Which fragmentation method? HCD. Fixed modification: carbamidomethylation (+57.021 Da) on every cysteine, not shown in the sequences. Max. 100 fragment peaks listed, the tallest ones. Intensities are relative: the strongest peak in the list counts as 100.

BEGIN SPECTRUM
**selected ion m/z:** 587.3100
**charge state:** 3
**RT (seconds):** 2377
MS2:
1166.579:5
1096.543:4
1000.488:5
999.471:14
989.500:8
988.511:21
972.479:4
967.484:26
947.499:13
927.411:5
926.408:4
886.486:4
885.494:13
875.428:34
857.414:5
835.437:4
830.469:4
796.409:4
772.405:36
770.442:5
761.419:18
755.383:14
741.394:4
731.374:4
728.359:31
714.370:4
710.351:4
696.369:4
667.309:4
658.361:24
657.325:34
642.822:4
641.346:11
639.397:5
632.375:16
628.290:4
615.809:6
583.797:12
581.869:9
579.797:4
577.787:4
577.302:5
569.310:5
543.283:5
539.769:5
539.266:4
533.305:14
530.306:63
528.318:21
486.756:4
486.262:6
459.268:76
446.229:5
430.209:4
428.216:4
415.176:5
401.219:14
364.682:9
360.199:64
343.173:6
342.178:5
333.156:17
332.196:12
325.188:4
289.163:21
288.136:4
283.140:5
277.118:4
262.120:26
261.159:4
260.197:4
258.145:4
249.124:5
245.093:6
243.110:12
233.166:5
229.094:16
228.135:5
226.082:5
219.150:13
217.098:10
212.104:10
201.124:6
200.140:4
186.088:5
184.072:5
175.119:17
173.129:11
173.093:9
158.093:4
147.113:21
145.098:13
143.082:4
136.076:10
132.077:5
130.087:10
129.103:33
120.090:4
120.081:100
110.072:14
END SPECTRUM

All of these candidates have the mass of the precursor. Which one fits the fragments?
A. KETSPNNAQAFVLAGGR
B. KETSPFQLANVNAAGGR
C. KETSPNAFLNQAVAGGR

KETSPNAFLNQAVAGGR (C).

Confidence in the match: 99%
Marked peaks: {"175.119": "y1", "289.163": "y3", "360.199": "y4", "459.268": "y5", "530.306": "y6", "658.361": "y7", "772.405": "y8", "885.494": "y9", "258.145": "b2", "446.229": "b4", "543.283": "b5", "657.325": "b6", "728.359": "b7", "364.682": "b7++", "875.428": "b8", "988.511": "b9", "615.809": "b11++", "158.093": "y1-NH3", "343.173": "y4-NH3", "641.346": "y7-NH3", "755.383": "y8-NH3", "428.216": "b4-H2O", "710.351": "b7-H2O", "857.414": "b8-H2O", "642.822": "b12-NH3++", "186.088": "int. NA", "200.140": "int. LN-CO", "212.104": "int. PN", "228.135": "int. LN", "233.166": "int. FL-CO", "243.110": "int. NQ", "261.159": "int. FL", "283.140": "int. PNA", "332.196": "int. AFL", "333.156": "int. NAF", "430.209": "int. PNAF", "120.081": "immonium F"}